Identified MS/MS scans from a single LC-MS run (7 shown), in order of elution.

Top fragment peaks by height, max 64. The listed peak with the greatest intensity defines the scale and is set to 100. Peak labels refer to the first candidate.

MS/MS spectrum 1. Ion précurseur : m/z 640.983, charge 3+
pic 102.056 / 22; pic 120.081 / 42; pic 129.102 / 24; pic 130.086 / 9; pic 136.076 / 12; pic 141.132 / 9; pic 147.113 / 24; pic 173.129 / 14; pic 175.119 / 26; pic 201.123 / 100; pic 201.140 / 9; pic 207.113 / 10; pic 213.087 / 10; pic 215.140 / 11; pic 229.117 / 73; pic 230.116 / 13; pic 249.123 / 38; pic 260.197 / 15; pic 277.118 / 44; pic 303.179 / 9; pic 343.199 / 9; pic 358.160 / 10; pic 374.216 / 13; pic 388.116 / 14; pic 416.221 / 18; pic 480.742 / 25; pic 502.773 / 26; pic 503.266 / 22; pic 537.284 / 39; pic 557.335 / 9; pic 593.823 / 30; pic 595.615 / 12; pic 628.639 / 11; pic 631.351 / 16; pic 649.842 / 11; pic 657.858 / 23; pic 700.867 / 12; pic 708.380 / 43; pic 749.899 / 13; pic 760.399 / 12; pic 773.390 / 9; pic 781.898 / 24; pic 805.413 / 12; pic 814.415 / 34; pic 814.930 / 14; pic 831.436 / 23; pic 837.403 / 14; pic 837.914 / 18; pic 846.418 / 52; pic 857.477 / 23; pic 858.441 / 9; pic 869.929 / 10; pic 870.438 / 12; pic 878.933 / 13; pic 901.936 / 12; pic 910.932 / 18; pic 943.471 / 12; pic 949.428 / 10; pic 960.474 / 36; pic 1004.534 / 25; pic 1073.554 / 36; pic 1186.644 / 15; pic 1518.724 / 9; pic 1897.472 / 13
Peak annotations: y1 175.12; y2 303.18; y3 374.22; y4 503.27; y5 631.35; y6 760.40; y7 831.44; y7(2+) 416.22; y8(2+) 480.74; y9 1073.55; y9(2+) 537.28; y10 1186.64; y10(2+) 593.82; y11(2+) 657.86; y12(2+) 708.38; y13(2+) 781.90; y14(2+) 846.42; y15(2+) 910.93; b2 229.12; b3 358.16; b8 960.47; y7-NH3 814.42; y13-CH4SO(2+) 749.90; y13-NH3(2+) 773.39; y14-H2O(2+) 837.40; y14-NH3(2+) 837.91; y15-H2O(2+) 901.94; a2 201.12; internal TQ 230.12; internal TQI 343.20; imm. E 102.06
Proposed peptide: VEEM[+15.9949]TQILEAEKEAQR picked at isotope +1
Probability: 99%

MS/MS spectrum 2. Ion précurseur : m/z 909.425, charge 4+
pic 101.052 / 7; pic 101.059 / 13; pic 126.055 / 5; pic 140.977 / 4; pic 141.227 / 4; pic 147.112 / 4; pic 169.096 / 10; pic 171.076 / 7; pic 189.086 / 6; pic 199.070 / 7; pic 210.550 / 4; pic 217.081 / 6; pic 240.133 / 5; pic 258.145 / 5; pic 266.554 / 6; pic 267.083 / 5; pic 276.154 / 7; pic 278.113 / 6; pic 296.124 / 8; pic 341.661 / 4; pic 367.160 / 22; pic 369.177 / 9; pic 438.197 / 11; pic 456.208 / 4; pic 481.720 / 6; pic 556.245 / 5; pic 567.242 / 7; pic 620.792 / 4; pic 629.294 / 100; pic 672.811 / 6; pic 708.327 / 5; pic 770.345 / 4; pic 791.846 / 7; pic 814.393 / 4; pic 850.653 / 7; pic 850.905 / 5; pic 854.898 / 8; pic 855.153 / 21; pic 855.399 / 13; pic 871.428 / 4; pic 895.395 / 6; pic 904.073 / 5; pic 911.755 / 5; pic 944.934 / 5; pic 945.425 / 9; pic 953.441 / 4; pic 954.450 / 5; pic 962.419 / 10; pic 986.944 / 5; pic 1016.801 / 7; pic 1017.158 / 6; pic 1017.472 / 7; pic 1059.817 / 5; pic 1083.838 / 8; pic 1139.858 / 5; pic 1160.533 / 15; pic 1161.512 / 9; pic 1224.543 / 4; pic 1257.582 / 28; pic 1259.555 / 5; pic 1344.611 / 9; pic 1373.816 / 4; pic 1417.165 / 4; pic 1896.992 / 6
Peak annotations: y1 147.11; y2 276.15; y8 962.42; y8(2+) 481.72; y10 1160.53; y11 1257.58; y11(2+) 629.29; y12 1344.61; y12(2+) 672.81; y13(2+) 708.33; y15(2+) 814.39; y25(3+) 911.76; y28(3+) 1016.80; y29(3+) 1059.82; y32(4+) 854.90; b2 217.08; b5 456.21; y2-H2O 258.15; b2-H2O 199.07; b3-H2O 296.12; b4-H2O 367.16; b5-H2O 438.20; b6-H2O 567.24; a2 189.09; internal PA 169.10; internal PAA 240.13; internal PAAE 369.18; y32(4+)+i 855.15; y32(4+)+2i 855.40
Proposed peptide: ESPAAESEVSTVSEEKDTEVIASPPTPAEHHDEK picked at isotope +2
Probability: 90%

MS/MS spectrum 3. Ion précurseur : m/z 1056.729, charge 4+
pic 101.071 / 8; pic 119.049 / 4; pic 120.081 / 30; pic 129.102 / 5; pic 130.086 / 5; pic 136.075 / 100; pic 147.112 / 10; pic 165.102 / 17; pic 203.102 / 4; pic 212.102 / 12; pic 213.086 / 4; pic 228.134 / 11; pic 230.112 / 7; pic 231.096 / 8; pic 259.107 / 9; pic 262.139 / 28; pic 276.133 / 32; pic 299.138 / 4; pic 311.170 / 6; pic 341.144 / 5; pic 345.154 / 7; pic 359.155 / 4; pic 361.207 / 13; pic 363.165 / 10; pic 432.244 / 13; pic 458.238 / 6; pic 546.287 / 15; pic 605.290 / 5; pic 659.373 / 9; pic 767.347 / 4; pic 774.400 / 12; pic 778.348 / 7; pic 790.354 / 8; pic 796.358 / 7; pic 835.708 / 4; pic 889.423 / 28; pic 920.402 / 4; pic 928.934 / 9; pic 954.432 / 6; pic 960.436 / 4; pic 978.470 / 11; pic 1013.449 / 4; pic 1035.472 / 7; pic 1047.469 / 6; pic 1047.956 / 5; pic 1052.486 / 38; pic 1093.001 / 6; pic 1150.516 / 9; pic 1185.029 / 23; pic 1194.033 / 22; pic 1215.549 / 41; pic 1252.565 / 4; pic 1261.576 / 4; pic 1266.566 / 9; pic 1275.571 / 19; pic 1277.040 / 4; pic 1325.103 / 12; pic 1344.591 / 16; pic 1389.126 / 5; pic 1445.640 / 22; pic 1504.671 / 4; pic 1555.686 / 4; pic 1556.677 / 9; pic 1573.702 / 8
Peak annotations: y1 147.11; y2 262.14; y3 361.21; y4 432.24; y5 546.29; y6 659.37; y7 774.40; y8 889.42; y9 1052.49; y10 1215.55; y11 1344.59; y12 1445.64; y13 1573.70; b2 276.13; b3 363.17; b5 605.29; b8 920.40; b17(2+) 928.93; b18(2+) 978.47; b20(2+) 1093.00; b21(2+) 1150.52; b21(3+) 767.35; b22(2+) 1194.03; b22(3+) 796.36; b23(2+) 1275.57; b24(2+) 1325.10; b25(2+) 1389.13; y1-H2O 129.10; y1-NH3 130.09; y13-H2O 1555.69; y13-NH3 1556.68; y13-H2O(2+) 778.35; y22-H2O(2+) 1252.57; b2-NH3 259.11; b3-H2O 345.15; b4-H2O 458.24; b22-H2O(2+) 1185.03; b23-H2O(2+) 1266.57; internal TE-CO 203.10; internal QT-H2O 212.10; internal TE-H2O 213.09; internal VQ 228.13; internal QT 230.11; internal TE 231.10; internal DDK 359.16; imm. Q 101.07; imm. F 120.08; imm. Y 136.08
Proposed peptide: FQSLEAEDDKLHTEGGVVNDDSYVQTEYYDDLNAVDK picked at isotope +2
Probability: 99%

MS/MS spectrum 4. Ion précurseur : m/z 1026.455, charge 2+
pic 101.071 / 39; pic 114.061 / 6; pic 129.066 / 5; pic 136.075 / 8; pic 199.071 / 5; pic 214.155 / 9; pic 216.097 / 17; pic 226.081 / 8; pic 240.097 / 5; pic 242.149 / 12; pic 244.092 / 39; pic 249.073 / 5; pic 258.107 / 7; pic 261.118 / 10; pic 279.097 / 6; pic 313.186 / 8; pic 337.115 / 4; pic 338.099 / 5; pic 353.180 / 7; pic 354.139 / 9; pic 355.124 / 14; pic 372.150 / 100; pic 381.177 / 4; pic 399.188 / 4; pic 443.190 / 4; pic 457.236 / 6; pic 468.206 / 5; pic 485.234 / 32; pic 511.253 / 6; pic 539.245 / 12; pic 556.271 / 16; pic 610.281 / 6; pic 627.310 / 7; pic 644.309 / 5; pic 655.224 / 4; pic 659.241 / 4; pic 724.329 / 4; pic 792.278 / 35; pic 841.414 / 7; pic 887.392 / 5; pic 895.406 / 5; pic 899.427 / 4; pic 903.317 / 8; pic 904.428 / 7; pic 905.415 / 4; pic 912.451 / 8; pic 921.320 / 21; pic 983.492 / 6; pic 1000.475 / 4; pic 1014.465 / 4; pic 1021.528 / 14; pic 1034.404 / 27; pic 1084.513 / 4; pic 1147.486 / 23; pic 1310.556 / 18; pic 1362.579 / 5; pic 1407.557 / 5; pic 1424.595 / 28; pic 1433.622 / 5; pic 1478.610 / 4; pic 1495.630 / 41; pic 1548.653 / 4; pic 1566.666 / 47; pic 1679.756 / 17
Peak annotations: y2 249.07; y6 655.22; y7 792.28; y8 921.32; y9 1034.40; y10 1147.49; y11 1310.56; y12 1424.60; y13 1495.63; y14 1566.67; y15 1679.76; b2 244.09; b3 372.15; b4 485.23; b5 556.27; b6 627.31; y8-H2O 903.32; y12-NH3 1407.56; y13-NH3 1478.61; y14-H2O 1548.65; y16-H2O(2+) 895.41; b2-H2O 226.08; b3-H2O 354.14; b3-NH3 355.12; b4-NH3 468.21; b5-NH3 539.25; b6-NH3 610.28; b7-NH3 724.33; b8-NH3 887.39; b9-NH3 1000.48; a2 216.10; a4 457.24; internal AG 129.07; internal QL-CO 214.16; internal EQ-H2O 240.10; internal QL 242.15; internal EQ 258.11; internal DY 279.10; internal QLA 313.19; imm. Q 101.07; imm. Y 136.08
Proposed peptide: NEQLAANYLLEHAGDYDD picked at isotope +1
Probability: 99%

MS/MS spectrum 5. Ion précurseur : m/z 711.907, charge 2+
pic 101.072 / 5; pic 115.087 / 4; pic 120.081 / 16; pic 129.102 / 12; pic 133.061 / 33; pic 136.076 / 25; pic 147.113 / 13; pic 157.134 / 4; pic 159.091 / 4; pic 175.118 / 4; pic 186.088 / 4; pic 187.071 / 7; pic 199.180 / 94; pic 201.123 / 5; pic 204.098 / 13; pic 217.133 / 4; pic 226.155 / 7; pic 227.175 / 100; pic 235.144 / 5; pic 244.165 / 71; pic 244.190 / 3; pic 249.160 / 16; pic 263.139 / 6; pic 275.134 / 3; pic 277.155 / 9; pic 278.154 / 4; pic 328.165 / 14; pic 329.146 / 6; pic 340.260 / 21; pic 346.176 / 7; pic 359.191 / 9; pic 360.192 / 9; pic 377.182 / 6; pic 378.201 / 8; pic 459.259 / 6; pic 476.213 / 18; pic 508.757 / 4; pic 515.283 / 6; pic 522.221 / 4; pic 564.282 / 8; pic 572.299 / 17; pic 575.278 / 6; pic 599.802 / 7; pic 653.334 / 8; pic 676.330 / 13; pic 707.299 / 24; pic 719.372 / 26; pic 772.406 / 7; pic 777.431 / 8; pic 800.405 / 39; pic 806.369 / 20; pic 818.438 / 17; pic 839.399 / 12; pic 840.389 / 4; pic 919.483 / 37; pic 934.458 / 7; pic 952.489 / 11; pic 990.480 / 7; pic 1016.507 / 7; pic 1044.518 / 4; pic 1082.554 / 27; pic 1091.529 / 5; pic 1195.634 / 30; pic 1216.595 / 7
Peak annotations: y1 147.11; y2 244.17; y3 359.19; y5 515.28; y6 572.30; y7 719.37; y7(2+) 360.19; y8 818.44; y9 919.48; y10 1082.55; y11 1195.63; b2 227.18; b3 340.26; y1-H2O 129.10; y2-H2O 226.16; a2 199.18; internal TV 201.12; internal LY-CO 249.16; internal LY 277.16; internal GGVD 329.15; internal LYT 378.20; imm. F 120.08; imm. Y 136.08
Proposed peptide: IILYTVFGGVDPK picked at isotope +1
Probability: 99%

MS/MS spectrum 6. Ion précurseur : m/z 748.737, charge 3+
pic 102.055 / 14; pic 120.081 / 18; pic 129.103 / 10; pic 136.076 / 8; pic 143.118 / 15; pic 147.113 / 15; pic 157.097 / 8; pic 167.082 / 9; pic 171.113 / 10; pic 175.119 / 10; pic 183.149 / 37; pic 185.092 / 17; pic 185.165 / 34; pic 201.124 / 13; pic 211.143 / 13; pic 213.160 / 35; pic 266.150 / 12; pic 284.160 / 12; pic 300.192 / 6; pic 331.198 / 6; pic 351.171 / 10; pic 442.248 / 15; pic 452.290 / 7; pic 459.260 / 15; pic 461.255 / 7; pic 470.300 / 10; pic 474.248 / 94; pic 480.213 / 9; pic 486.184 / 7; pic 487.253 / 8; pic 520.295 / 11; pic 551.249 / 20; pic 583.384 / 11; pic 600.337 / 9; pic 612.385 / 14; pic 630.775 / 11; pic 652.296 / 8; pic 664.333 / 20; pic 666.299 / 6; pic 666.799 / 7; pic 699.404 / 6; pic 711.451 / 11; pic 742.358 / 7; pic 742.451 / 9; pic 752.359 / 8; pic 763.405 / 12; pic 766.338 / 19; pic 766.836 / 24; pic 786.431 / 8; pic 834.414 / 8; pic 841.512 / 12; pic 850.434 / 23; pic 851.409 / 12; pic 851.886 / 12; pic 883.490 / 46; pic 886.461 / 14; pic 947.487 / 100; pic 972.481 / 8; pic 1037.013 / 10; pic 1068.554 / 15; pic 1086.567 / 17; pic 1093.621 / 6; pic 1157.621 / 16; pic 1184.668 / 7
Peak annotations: y1 147.11; y3 351.17; y4 480.21; y5 551.25; y6 664.33; y7 763.41; y8 850.43; y9 947.49; y9(2+) 474.25; y11 1157.62; b2 213.16; b3 300.19; b5 470.30; b6 583.38; b11 1086.57; y1-H2O 129.10; y5-CH4SO 487.25; y6-CH4SO 600.34; y7-CH4SO 699.40; y8-CH4SO 786.43; y9-CH4SO 883.49; y9-CH4SO(2+) 442.25; y11-CH4SO 1093.62; b5-H2O 452.29; b11-H2O 1068.55; a2 185.17; internal LG-CO 143.12; internal PS-CO 157.10; internal PS-H2O 167.08; internal LG 171.11; internal PI-CO 183.15; internal PS 185.09; internal IS 201.12; internal PI 211.14; internal PSV-H2O 266.15; internal PSV 284.16; imm. E 102.06
Proposed peptide: VISLGIGDTTEPIPSVIAEGM[+15.9949]K picked at isotope +1
Probability: 99%

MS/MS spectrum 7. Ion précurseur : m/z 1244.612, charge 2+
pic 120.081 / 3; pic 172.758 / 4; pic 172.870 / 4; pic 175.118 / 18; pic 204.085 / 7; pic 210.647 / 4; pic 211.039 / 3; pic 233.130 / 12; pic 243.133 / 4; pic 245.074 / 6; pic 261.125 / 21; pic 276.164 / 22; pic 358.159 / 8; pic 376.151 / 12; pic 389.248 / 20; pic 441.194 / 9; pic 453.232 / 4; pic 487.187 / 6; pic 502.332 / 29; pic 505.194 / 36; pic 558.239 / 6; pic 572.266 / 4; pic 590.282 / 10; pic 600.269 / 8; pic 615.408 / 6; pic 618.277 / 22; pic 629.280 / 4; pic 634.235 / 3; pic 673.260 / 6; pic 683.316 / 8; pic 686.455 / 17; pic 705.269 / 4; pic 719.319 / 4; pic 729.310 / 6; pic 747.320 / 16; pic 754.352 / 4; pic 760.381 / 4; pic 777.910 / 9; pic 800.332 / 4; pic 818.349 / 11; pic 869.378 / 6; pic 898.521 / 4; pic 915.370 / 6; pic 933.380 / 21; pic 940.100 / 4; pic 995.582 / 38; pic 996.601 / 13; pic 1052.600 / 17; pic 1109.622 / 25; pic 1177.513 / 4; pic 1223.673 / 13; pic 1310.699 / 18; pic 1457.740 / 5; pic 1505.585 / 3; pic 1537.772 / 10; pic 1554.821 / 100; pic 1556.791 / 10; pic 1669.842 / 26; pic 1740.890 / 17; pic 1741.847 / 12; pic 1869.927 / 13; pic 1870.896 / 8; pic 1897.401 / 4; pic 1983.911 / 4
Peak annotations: y1 175.12; y2 276.16; y3 389.25; y4 502.33; y5 615.41; y6 686.46; y8 898.52; y9 995.58; y10 1052.60; y11 1109.62; y12 1223.67; y13 1310.70; y15 1554.82; y15(2+) 777.91; y16 1669.84; y17 1740.89; y18 1869.93; b2 261.13; b3 376.15; b4 505.19; b5 618.28; b6 747.32; b7 818.35; b8 933.38; b10 1177.51; y15-NH3 1537.77; b4-CH4SO 441.19; b4-H2O 487.19; b5-H2O 600.27; b6-CH4SO 683.32; b6-H2O 729.31; b7-CH4SO 754.35; b8-CH4SO 869.38; b8-H2O 915.37; a2 233.13; a5 590.28; a6 719.32; internal EL 243.13; internal DE 245.07; internal LDE 358.16; imm. F 120.08
Proposed peptide: M[+15.9949]LDELEADPFSNGGPPDAILLTR picked at isotope +1
Probability: 99%

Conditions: Sample organism: Marchantia polymorpha. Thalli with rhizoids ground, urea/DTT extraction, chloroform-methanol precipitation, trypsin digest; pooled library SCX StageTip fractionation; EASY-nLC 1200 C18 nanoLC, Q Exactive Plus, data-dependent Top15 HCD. The sample: run type: fraction series; material: thallus with rhizoids; pooled conditions: Tak-1, Tak-2, Mpfer-1, Mpmri-1; extract: strong cation exchange fractionation; fraction: SCX fraction 6. Proteolytic enzyme: trypsin. Fragmentation by HCD; spectra measured on Q Exactive Plus.